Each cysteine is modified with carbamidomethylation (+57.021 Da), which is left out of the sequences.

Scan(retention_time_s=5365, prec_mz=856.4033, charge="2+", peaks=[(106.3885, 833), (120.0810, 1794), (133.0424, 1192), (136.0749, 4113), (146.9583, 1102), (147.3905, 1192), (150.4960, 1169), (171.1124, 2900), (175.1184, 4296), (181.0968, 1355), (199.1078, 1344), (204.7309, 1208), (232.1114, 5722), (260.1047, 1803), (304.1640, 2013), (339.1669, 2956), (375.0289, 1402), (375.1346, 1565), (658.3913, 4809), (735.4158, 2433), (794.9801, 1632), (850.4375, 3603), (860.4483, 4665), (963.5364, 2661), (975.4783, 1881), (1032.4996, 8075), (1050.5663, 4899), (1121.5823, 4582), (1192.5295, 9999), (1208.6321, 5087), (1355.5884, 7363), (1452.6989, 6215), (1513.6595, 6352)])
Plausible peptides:
1. CVDESASLDALFSAAR	0.99
Mods: only the fixed ones
Elemental formula: C71H114N20O27S
Share of listed intensity explained: 41%
Protein match: SWI2/SNF2-containing protein RAD16 (RAD16, S8GFC4)
Protein positions: 9-24
Species: Toxoplasma gondii
Measured neutral mass: 1710.792 Da
Stretches of unproven order: C1-V2, A10-A15
Peak annotations: 175.1184 (y1+), 735.4158 (y7+), 850.4375 (y8+), 963.5364 (y9+), 1050.5663 (y10+), 1121.5823 (y11+), 1208.6321 (y12+), 1452.6989 (y14+), 260.1047 (b2+), 375.1346 (b3+), 133.0424 (a1+), 232.1114 (a2+), 120.0810 (immonium F)

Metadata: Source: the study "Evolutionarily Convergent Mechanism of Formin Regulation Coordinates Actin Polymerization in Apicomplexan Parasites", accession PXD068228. Sample species: Toxoplasma gondii ME49. Sample details: strain: ME49; extract: in-gel tryptic digest. Proteolysis was carried out with trypsin. MS instrument: Orbitrap Eclipse.